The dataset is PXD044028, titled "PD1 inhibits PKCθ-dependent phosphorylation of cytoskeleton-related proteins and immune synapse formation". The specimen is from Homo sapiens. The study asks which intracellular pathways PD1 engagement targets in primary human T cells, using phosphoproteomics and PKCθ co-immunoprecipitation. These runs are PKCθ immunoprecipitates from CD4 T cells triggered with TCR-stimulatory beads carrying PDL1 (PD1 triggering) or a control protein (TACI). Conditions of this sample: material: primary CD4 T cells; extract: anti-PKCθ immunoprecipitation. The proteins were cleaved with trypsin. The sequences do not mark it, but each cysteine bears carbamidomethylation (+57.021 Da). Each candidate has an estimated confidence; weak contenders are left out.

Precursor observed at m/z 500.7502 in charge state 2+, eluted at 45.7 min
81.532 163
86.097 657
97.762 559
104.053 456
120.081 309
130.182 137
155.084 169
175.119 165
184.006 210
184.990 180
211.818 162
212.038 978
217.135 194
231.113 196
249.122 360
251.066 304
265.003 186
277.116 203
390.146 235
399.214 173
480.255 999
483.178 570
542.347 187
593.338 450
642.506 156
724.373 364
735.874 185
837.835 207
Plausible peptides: {"EFMLSFAR": "high"}
Molecular formula: C46H69N11O12S
Theoretical neutral mass: 999.4848 Da
Error: +1.1 ppm
Protein's organism: Homo sapiens
Neutral mass: 999.486 Da
Residues whose order the peaks leave open: E1-F2, S5-A7
Fragment ions: y1 175.119, y4 480.255, y5 593.338, y6 724.373, b2 277.116, b3-H2O 390.146, a2 249.122, imm(L/I) 86.097, imm(M) 104.053, imm(F) 120.081